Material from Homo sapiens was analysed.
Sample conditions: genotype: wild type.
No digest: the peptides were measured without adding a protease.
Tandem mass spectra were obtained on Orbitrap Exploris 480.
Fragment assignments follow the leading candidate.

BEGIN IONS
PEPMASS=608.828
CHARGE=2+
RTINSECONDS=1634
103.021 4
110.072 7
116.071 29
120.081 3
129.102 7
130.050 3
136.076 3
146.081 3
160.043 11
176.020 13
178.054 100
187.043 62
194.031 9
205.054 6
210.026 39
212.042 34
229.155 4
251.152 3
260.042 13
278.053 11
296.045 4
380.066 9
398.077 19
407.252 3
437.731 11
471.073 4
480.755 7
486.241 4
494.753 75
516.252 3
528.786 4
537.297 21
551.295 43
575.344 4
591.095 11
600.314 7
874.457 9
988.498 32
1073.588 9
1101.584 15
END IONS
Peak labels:
494.753: b9^2
551.295: b10^2
988.498: b9
116.071: y1
1101.584: b10
437.731: b8^2
874.457: b8
1073.588: a10
110.072: imm(H)
600.314: precursor-NH3^2
575.344: b5
486.241: b9-NH3^2
229.155: y2
407.252: b3
251.152: b2
Assignment: HIRPAPSDNLP, probability 0.99
Modified residues: none
Elemental formula: C53H85N17O16
Bonds covered: 6 of 10
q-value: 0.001
Species: Homo sapiens
Measured neutral mass: 1215.641 Da
Order not shown by the fragments: H1-I2, P4-A5, P6-D8